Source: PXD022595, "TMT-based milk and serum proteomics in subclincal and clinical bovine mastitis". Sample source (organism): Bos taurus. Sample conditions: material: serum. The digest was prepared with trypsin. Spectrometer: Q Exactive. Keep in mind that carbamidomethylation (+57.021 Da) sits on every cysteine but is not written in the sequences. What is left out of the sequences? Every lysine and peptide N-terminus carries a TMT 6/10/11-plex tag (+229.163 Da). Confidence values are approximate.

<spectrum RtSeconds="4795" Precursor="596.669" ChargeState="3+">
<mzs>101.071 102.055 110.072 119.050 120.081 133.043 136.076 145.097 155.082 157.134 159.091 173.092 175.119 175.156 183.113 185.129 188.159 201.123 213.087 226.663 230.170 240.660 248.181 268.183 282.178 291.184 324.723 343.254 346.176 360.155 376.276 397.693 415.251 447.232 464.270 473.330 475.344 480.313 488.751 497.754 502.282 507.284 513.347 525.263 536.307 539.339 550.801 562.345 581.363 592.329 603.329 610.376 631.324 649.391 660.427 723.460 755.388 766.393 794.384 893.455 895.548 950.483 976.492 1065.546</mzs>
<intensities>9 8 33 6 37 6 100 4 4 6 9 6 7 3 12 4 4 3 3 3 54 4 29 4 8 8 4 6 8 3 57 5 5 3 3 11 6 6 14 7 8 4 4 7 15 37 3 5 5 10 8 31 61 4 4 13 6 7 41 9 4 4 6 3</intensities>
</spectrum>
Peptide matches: {"GGASEYVTALAYK": "high, 99%"}
Modified residues: only the fixed ones | Chemical formula: C76[13C]8H132N16[15N]2O24 | Monoisotopic mass: 1786.9871 Da | Share of listed intensity explained: 60% | Backbone bonds with an ion: 9 of 12 | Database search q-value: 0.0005 | Taxon: Bos taurus | Residues whose order the peaks leave open: G1-A3, T8-A9
Matched peaks: y1 376.276, y2 539.339, y3 610.376, y4 723.460, y6 895.548, b3 415.251, b4 502.282, b5 631.324, b6 794.384, b7 893.455, b9 1065.546, b8-H2O 976.492, a5 603.329, a6 766.393, int(TA-CO) 145.097, int(TA-H2O) 155.082, int(AL-CO) 157.134, int(TA) 173.092, int(VT-H2O) 183.113, int(AL) 185.129, int(VT) 201.123, imm E 102.055, imm Y 136.076, whole tag 230.170